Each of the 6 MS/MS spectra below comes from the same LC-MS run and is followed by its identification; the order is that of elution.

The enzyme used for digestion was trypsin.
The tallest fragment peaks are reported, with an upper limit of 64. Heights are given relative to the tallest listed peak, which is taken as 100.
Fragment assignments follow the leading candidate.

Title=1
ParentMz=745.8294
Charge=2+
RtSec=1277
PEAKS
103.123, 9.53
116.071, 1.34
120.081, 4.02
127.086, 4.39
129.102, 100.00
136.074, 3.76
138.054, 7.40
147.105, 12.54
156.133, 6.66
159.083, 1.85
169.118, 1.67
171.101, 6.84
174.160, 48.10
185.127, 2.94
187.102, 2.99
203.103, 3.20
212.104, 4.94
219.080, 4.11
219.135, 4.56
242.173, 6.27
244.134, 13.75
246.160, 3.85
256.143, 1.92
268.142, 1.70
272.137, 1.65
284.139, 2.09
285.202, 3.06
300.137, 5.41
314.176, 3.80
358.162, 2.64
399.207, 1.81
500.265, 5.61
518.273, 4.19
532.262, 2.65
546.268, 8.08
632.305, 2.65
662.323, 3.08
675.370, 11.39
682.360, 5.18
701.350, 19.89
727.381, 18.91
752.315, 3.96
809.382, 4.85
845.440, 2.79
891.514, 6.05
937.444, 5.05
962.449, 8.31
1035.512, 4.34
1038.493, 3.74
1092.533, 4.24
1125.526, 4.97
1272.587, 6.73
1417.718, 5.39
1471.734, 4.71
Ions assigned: 120.081: imm F | 219.080: b2 | 246.160: y2 | 662.323: y6 | 809.382: y7 | 937.444: y8 | 1038.493: y9 | 1125.526: y10 | 1272.587: y11
First choice: AM[+15.9949]FSTQFEATDAR
Chance of being right: 90%
Explained intensity: 9%

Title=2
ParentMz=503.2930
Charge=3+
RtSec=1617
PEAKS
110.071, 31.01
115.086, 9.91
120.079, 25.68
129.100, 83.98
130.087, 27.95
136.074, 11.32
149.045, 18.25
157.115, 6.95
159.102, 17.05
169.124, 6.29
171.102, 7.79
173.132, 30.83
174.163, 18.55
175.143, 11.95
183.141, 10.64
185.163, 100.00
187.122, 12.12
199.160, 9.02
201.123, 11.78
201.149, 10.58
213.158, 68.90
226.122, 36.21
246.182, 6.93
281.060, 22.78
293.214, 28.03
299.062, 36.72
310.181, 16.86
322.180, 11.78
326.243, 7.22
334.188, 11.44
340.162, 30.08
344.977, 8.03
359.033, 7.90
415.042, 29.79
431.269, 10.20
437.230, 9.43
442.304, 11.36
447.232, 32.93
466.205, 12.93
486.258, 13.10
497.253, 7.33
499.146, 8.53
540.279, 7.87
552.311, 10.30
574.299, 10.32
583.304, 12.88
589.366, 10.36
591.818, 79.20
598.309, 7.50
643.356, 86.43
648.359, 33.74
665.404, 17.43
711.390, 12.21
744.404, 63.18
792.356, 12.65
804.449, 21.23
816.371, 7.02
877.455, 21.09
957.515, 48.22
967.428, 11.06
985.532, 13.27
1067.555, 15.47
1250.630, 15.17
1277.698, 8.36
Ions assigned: 110.071: imm H | 130.087: y1-17 | 136.074: imm Y | 185.163: a2 | 201.123: int VT | 213.158: b2 | 310.181: y2 | 322.180: y5^2 | 326.243: b3 | 334.188: int PVH | 340.162: int PQN | 447.232: y3 | 497.253: int PVHY | 540.279: int PQNVT | 583.304: y10-17^2 | 591.818: y10^2 | 643.356: y5 | 648.359: y11^2 | 665.404: b6 | 744.404: y6 | 957.515: y8 | 1067.555: y9-18 | 1277.698: y11-18
First choice: VILPQNVTPVHYK
Chance of being right: 99%
Explained intensity: 52%

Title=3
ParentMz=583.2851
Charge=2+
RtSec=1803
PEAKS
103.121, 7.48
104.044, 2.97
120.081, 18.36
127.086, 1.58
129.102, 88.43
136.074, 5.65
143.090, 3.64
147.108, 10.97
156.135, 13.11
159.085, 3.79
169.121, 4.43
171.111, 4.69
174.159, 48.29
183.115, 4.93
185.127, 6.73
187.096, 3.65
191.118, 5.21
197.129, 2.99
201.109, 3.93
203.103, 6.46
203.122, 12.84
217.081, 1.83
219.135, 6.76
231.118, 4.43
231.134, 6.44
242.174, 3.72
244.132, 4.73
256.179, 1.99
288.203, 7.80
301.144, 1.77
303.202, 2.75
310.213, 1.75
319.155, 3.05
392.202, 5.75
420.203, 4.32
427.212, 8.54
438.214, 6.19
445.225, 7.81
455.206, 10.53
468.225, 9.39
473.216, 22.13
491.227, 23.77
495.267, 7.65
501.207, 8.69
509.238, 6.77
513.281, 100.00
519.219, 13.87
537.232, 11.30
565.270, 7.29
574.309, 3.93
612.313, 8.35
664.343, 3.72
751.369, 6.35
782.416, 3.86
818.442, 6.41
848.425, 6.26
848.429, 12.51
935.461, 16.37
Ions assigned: 120.081: imm F | 203.122: a2 | 231.118: b2 | 288.203: y2 | 468.225: y8^2 | 664.343: y5 | 751.369: y6 | 848.425: y7 | 935.461: y8
First choice: MVSPSFNDIR
Chance of being right: 90%
Explained intensity: 14%

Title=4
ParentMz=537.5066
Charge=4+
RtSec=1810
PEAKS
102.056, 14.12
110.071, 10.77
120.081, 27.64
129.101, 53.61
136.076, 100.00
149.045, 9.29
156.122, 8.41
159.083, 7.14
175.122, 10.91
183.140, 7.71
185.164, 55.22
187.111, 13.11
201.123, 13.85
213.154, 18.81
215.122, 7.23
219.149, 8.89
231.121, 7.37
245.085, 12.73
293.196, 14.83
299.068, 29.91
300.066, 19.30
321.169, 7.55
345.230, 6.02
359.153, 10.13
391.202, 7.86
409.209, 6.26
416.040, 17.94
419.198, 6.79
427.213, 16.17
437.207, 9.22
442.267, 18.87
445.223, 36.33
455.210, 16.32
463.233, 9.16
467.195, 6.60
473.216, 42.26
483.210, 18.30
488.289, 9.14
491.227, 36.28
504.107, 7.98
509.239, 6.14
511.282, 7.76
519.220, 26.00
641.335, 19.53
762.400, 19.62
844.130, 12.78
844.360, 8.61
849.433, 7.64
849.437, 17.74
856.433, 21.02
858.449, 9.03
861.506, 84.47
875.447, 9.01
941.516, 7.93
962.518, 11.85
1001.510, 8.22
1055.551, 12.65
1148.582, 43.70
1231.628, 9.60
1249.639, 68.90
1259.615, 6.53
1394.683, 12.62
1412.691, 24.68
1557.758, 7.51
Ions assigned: 102.056: a1 | 110.071: imm H | 136.076: imm Y | 175.122: y1 | 488.289: y4 | 762.400: y6 | 849.433: y7 | 962.518: y8 | 1148.582: y10 | 1231.628: y11-18 | 1249.639: y11 | 1394.683: y12-18 | 1412.691: y12 | 1557.758: y13-18
First choice: EDVDLYYTGELSHHEALR
Chance of being right: 90%
Explained intensity: 29%

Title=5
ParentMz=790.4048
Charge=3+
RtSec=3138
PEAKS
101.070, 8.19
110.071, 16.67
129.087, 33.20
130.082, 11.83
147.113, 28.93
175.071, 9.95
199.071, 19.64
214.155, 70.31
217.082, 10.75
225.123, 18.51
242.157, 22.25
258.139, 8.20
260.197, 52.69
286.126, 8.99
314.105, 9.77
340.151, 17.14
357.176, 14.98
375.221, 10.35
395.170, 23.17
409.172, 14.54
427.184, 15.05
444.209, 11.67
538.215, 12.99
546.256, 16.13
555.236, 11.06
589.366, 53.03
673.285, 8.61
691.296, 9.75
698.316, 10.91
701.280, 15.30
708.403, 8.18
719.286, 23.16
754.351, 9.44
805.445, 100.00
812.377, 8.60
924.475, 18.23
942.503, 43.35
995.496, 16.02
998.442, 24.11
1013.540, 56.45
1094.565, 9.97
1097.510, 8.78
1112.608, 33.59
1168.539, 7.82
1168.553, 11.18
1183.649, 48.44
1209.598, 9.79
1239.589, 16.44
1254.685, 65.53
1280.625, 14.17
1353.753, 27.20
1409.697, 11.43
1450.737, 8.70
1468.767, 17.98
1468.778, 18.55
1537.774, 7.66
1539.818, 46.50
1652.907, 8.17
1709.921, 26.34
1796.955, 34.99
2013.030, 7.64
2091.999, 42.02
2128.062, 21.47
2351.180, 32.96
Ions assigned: 101.070: a1 | 110.071: imm H | 147.113: y1 | 199.071: int SE-18 | 214.155: a2 | 217.082: int SE | 225.123: b2-17 | 260.197: y2 | 340.151: b3-17 | 357.176: b3 | 375.221: y3 | 427.184: b4-17 | 444.209: b4 | 546.256: int PSFVD | 555.236: b5-18 | 805.445: y7 | 812.377: b8-18 | 942.503: y8 | 998.442: b10-18 | 1013.540: y9 | 1097.510: b11-18 | 1112.608: y10 | 1168.553: b12-18 | 1183.649: y11 | 1239.589: b13-18 | 1254.685: y12 | 1353.753: y13 | 1409.697: b15-18 | 1468.778: y14 | 1539.818: y15 | 1652.907: y16 | 1709.921: y17 | 1796.955: y18 | 2013.030: y20 | 2091.999: b21-18 | 2128.062: y21
First choice: QIDSESGLADVAAVAHPSFVDIK
Chance of being right: 99%
Explained intensity: 69%

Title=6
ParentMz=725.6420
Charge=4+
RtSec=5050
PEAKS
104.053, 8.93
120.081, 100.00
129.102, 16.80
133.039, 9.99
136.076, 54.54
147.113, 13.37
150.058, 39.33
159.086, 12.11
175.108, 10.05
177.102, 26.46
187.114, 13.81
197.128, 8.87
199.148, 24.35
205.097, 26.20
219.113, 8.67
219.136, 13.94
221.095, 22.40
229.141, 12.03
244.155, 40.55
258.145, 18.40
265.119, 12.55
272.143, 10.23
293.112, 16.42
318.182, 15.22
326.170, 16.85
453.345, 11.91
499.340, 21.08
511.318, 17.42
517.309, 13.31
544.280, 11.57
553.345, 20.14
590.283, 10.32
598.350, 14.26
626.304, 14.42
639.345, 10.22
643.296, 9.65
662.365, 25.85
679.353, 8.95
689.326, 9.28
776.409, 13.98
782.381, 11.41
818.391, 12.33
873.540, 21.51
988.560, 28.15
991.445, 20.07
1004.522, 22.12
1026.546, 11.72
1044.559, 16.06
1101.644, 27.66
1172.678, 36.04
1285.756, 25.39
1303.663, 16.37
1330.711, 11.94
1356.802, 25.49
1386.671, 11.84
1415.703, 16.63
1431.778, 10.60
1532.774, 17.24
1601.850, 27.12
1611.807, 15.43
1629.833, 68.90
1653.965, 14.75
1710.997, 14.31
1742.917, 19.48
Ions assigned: 120.081: imm F | 129.102: y1-18 | 147.113: y1 | 258.145: b3 | 453.345: int LLIL | 639.345: y5 | 776.409: y6 | 818.391: b9 | 1004.522: y8 | 1026.546: b11-18 | 1044.559: b11 | 1303.663: y11 | 1532.774: y13 | 1611.807: y14-18 | 1629.833: y14 | 1742.917: y15
First choice: SGIVDSGTTLLILPTQDALDLHTFFPK
Chance of being right: 90%
Explained intensity: 30%